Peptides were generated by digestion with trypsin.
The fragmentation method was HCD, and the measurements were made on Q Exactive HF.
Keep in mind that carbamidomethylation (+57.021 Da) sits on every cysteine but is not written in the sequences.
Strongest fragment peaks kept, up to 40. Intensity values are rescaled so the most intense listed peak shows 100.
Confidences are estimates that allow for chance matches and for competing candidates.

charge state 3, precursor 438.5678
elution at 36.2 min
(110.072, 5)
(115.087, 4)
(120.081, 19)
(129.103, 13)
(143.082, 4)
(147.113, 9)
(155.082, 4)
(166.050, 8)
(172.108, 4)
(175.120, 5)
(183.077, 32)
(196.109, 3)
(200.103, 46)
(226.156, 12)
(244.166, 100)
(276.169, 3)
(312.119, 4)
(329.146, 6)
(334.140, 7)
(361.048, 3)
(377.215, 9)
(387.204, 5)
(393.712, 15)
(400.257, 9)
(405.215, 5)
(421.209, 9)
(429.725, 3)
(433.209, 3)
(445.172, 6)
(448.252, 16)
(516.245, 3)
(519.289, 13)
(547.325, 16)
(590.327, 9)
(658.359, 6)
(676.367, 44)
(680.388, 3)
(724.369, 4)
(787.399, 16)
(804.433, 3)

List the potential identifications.
FKETFAAAATTR
ID confidence: firm, 99%

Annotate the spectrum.
120.08 = immonium F | 448.25 = y4 | 519.29 = y5 | 377.22 = y3 | 590.33 = y6 | 175.12 = y1 | 387.20 = b3-H2O | 405.22 = b3 | 724.37 = b6 | 276.17 = b2